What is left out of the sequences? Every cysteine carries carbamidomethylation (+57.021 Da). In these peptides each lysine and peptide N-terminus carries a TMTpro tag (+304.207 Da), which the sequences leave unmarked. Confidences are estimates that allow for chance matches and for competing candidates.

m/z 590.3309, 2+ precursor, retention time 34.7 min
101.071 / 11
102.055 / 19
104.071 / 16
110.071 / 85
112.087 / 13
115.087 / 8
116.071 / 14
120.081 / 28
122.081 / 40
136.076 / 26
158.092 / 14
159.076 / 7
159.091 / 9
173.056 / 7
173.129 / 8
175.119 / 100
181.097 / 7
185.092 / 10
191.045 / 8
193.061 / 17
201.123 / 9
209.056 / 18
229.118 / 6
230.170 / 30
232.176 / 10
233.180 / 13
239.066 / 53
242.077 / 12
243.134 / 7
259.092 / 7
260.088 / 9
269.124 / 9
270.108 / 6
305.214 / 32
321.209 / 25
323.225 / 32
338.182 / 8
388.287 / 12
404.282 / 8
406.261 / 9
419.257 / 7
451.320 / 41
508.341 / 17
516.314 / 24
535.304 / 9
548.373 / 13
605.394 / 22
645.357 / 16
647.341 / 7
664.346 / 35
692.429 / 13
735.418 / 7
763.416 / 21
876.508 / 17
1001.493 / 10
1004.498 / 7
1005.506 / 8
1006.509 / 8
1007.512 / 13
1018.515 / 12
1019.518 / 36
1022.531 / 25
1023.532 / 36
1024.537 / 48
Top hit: TEEVLER
P(correct): 0.99
PTMs: only the fixed ones | Elemental formula: C44[13C]7H87N11[15N]2O18 | Calculated mass: 1178.6468 Da | Error: +0.4 ppm | Intensity explained: 26% | Bond coverage: 6 of 6 | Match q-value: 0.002 | Organism: Homo sapiens
Peak annotations: Imm-E 102.06, Imm-R-NH3 112.09, y1-NH3 158.09, y1 175.12, tag ion 305.21, b1 406.26, y4 516.31, b2 535.30, y5 645.36, b3 664.35, a4 735.42, b4 763.42, b5 876.51

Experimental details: The sample under study is from Homo sapiens. Sample conditions: strain: PC3; fraction: 17. Proteins were proteolysed with trypsin. Spectra were recorded on Q Exactive using HCD fragmentation.